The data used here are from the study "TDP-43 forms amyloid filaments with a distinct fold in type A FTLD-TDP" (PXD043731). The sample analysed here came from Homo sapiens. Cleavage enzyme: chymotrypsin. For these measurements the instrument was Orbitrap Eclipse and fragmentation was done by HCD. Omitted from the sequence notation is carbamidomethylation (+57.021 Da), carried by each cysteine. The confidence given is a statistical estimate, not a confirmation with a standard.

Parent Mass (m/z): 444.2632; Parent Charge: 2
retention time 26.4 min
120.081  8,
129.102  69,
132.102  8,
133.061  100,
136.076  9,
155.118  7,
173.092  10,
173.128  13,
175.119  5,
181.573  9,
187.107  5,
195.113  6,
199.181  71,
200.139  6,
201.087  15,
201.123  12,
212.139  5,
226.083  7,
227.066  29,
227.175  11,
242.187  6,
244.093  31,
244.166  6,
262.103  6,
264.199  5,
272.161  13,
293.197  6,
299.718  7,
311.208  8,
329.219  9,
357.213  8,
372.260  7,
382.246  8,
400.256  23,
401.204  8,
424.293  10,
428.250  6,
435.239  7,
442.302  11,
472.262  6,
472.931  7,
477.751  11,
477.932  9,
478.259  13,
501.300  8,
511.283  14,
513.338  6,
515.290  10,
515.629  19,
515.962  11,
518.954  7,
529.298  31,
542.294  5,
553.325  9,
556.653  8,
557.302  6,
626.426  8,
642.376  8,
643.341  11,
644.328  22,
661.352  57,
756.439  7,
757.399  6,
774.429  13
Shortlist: {"LIKSIAEN": "99%"}
Molecular formula: C39H70N10O13
Calculated monoisotopic mass: 886.5124 Da
Precursor mass error: -0.6 ppm
Backbone bonds with an ion: 5 of 7
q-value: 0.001
Source protein: Thiol S-methyltransferase TMT1A (TMT1A, Q9H8H3)
Location: 107-114
Cleavage: one end was not made by the enzyme
Order not shown by the fragments: K3-S4, I5-A6
Assignments: 133.061 -> y1; 199.181 -> a2; 661.352 -> y6; 244.093 -> y2-H2O; 400.256 -> internal KSIA; 644.328 -> y6-NH3; 201.087 -> internal AE; 272.161 -> internal SIA; 774.429 -> y7; 173.128 -> internal SI-CO; 201.123 -> internal SI; 643.341 -> y6-H2O; 442.302 -> b4; 227.175 -> b2; 424.293 -> b4-H2O; 173.092 -> internal AE-CO; 329.219 -> internal IKS; 626.426 -> b6; 311.208 -> internal IKS-H2O; 401.204 -> internal SIAE; 242.187 -> internal IK; 262.103 -> y2